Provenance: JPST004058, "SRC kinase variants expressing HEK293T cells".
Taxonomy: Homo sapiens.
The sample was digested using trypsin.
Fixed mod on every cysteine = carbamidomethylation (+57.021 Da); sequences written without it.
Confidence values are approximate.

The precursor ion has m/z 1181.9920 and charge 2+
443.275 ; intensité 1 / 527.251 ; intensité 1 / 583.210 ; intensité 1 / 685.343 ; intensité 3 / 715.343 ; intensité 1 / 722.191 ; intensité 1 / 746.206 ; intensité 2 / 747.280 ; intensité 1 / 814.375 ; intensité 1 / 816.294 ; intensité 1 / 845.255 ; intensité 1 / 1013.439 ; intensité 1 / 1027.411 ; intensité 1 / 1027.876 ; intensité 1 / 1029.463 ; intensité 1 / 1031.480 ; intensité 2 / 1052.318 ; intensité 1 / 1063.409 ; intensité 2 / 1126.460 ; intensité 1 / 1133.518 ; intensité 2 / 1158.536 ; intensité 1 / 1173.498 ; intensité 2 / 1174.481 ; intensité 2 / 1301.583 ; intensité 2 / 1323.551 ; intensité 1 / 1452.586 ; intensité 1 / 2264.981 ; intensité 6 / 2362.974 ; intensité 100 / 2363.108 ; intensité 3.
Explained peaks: 685.343 = b6+, 814.375 = b7+ +E, 1029.463 = b9+ +QS, 1301.583 = b12+ +QGS, 1323.551 = y12-H3PO4+, 1173.498 = precursor-NH3++, 2362.974 = precursor+
Candidate: IAELEEEQSQGSTTNS(ph)DWMK
Posterior probability: 0.45
Alternative assignments: IAELEEEQSQGSTT(ph)NSDWMK 0.20; IAELEEEQSQGST(ph)TNSDWMK 0.15; IAELEEEQSQGS(ph)TTNSDWMK 0.05
From protein: Microtubule-associated protein 1B (MAP1B, P46821); Residues: 328-347; Measured neutral mass: 2361.969 Da